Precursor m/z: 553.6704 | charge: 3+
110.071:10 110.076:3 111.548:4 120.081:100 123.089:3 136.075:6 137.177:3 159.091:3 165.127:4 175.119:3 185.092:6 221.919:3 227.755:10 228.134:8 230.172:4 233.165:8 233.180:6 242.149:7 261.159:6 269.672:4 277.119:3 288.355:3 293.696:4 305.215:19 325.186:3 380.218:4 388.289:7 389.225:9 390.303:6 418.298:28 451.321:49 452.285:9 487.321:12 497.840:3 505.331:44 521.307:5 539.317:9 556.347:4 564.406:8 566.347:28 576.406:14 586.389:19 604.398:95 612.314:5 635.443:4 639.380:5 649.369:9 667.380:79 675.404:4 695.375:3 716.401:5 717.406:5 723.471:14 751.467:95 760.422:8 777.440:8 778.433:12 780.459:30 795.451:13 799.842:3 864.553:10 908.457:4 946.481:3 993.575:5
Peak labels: imm F (120.081) | FI-CO internal (233.165) | IQ internal (242.149) | FI internal (261.159) | tag ion (305.215) | y4-H2O++ (389.225) | a1 (390.303) | b1 (418.298) | y1 (451.321) | b2-H2O (487.321) | b2 (505.331) | y2 (566.347) | a3 (576.406) | b3-H2O (586.389) | b3 (604.398) | a4 (723.471) | b4 (751.467) | y4-H2O (777.440) | y4-NH3 (778.433) | y4 (795.451) | b5 (864.553)
Ranked matches:
1) (tmtpro)-ISVFIQTDK(tmtpro), very high
Modifications: a TMTpro tag on the N-terminus and a TMTpro tag on K9
Elemental formula: C64[13C]14H129N13[15N]4O21
Precursor mass error: -0.4 ppm
Share of listed intensity explained: 66%
Protein: CD109 antigen (CD109, Q6YHK3)
Observed mass: 1657.989 Da

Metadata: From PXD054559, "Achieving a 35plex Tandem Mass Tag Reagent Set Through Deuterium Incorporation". Sampled organism(s): Homo sapiens. Cleavage enzyme: trypsin. The spectra were recorded with HCD fragmentation.